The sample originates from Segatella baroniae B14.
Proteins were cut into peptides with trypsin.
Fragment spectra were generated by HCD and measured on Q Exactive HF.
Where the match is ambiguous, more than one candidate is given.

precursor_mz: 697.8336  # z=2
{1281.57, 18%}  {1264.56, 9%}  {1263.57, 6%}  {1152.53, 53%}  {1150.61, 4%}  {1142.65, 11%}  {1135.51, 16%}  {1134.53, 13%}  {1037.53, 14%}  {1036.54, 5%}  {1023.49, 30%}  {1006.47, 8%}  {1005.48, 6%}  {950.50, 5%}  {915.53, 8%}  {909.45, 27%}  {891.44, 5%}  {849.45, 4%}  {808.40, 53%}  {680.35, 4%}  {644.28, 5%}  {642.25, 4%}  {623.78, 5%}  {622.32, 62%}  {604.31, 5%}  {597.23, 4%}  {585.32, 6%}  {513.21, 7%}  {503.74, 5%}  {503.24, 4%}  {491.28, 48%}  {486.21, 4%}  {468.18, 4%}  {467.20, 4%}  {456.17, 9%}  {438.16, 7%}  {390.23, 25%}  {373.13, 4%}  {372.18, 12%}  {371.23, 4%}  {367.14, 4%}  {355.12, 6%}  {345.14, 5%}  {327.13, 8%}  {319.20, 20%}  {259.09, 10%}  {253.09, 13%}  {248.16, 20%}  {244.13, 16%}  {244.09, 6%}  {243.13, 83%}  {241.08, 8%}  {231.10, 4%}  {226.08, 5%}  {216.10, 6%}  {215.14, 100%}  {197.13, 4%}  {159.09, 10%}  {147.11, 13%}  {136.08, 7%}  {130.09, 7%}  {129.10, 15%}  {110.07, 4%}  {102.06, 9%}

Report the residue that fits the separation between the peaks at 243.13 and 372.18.
The observed gap, 129.05, agrees with the residue mass of glutamate (E), 129.04.

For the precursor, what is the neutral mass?
M = (m/z − 1.00728) × 2 = 1393.653 Da.

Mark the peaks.
mz,ion
147.11,y1 +K
248.16,y2 +T
319.20,y3 +A
390.23,y4 +A
491.28,y5 +T
622.32,y6 +M
808.40,y7 +W
909.45,y8 +T
1023.49,y9 +N
1152.53,y10 +E
1281.57,y11 +E
243.13,b2 +IE
372.18,b3 +E
129.10,y1-H2O
130.09,y1-NH3
604.31,y6-H2O
891.44,y8-H2O
1005.48,y9-H2O
1006.47,y9-NH3
503.24,y9-H2O++
503.74,y9-NH3++
1134.53,y10-H2O
1135.51,y10-NH3
1263.57,y11-H2O
1264.56,y11-NH3
215.14,a2
216.10,int. NT
226.08,int. EN-H2O
231.10,int. EE-CO
241.08,int. EE-H2O
244.09,int. EN
244.13,int. TAA
259.09,int. EE
327.13,int. ENT-H2O
345.14,int. ENT
355.12,int. EEN-H2O
373.13,int. EEN
102.06,immonium E
159.09,immonium W

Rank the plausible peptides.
{"IEENTWMTAATK": "almost certain, 99%"}

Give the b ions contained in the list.
b2 and b3.